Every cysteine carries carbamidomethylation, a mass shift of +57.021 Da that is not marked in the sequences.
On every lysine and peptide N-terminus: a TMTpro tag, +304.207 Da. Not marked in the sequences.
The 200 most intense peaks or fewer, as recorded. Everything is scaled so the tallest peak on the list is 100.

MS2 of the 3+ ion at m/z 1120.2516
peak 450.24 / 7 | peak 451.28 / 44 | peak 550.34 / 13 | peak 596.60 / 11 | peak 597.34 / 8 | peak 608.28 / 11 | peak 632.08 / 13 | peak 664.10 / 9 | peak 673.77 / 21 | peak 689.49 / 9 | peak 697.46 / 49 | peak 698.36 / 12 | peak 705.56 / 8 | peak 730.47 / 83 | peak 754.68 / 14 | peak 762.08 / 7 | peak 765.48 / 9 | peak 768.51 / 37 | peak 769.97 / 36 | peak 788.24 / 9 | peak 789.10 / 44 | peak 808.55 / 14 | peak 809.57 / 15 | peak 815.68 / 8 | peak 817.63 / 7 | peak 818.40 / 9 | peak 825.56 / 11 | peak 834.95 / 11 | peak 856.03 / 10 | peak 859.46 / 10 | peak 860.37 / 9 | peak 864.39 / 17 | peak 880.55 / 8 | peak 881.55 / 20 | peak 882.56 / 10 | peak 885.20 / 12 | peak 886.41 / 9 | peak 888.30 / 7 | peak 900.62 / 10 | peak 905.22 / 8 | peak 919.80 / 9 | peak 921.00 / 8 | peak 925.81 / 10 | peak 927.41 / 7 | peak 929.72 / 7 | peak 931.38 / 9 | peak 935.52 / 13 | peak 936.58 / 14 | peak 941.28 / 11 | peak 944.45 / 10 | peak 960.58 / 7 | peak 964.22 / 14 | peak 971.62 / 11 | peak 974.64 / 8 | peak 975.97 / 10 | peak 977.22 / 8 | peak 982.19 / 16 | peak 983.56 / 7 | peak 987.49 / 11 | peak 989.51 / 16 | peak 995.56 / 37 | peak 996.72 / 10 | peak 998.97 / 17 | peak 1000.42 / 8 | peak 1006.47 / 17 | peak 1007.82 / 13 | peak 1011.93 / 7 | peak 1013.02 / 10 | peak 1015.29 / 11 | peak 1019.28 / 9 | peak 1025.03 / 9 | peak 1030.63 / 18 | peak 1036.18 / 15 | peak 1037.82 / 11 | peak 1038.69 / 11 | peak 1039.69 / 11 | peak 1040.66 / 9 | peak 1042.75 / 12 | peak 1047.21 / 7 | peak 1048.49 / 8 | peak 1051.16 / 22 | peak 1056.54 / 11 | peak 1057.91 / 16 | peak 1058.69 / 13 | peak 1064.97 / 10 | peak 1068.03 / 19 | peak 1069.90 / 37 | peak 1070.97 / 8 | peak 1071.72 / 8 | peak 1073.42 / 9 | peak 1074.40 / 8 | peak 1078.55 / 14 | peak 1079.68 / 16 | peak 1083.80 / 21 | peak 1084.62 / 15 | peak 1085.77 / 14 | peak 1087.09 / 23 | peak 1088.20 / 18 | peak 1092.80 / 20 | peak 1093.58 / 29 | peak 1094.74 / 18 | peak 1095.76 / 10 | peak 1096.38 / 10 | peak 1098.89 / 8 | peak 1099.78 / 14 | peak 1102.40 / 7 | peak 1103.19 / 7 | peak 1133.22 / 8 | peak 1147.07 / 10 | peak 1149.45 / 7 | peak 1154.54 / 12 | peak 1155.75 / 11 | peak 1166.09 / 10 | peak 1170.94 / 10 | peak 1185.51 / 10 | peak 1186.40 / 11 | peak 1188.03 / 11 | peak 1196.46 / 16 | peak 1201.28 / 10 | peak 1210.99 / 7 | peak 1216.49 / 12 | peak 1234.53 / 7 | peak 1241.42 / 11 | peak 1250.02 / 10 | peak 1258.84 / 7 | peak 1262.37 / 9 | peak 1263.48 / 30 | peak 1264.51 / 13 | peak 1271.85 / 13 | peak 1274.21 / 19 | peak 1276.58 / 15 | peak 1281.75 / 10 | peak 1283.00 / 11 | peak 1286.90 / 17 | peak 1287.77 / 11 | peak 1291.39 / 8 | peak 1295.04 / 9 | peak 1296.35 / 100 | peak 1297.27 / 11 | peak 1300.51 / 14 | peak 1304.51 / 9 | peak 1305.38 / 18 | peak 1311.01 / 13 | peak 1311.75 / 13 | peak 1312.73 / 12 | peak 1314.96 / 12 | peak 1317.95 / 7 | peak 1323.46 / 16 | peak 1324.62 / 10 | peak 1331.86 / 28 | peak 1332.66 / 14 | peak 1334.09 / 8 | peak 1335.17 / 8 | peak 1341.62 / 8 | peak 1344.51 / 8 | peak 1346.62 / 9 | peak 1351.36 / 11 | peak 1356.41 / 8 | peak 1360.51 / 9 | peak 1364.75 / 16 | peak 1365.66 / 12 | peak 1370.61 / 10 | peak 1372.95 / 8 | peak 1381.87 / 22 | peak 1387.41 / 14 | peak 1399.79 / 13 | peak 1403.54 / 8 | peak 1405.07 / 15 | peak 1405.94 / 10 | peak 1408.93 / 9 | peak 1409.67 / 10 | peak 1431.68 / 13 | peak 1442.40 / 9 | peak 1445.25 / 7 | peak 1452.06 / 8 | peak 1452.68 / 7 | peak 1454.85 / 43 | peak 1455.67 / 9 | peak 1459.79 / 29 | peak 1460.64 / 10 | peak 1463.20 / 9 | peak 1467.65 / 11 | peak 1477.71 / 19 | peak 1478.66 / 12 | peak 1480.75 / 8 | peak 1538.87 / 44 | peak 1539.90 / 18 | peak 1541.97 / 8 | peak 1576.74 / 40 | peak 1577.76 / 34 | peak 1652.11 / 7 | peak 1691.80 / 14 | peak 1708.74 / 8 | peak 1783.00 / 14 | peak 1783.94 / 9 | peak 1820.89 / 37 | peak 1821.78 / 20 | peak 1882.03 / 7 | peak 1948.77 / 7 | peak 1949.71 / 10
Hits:
  EEMAVAADAATLVDEPESMVNLAFVK	very strong
Molecular formula: C135[13C]14H242N30[15N]4O48S2 | Calculated mass: 3357.7333 Da | Cleavages seen: 17 of 25 | From protein: Ubiquitin carboxyl-terminal hydrolase 19 (USP19, O94966) | Residues: 261-286 | Species: Homo sapiens | Observed mass: 3357.733 Da | Order not shown by the fragments: E2-V5, D8-A10, T11-L12, P16-E17, S18-M19
Assigned peaks:
- 451.28: y1
- 550.34: y2
- 697.46: y3
- 768.51: y4
- 881.55: y5
- 995.56: y6
- 1312.73: y9
- 1538.87: y11
- 769.97: y11++
- 1783.00: y13
- 1882.03: y14
- 1048.49: y16++
- 1463.20: y25++
- 864.39: b5
- 935.52: b6
- 1006.47: b7
- 1263.48: b10
- 1477.71: b12
- 1576.74: b13
- 789.10: b13++
- 1691.80: b14
- 1820.89: b15
- 1133.22: b19++
- 1296.35: b22++
- 1331.86: b23++
- 1454.85: b25++
- 1346.62: b11-H2O
- 698.36: y3 13C
- 882.56: y5 13C
- 996.72: y6 13C
- 1264.51: b10 13C
- 1478.66: b12 13C
- 1539.90: y11 13C
- 1577.76: b13 13C
- 1783.94: y13 13C
- 1821.78: b15 13C

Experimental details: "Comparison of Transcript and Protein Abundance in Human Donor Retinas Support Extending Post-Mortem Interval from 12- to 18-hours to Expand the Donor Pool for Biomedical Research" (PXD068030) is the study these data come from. Sample: Homo sapiens. Digestion enzyme: trypsin. Instrument: Orbitrap Eclipse; fragmentation: CID. The fragment scans are low resolution (about ±0.5 m/z).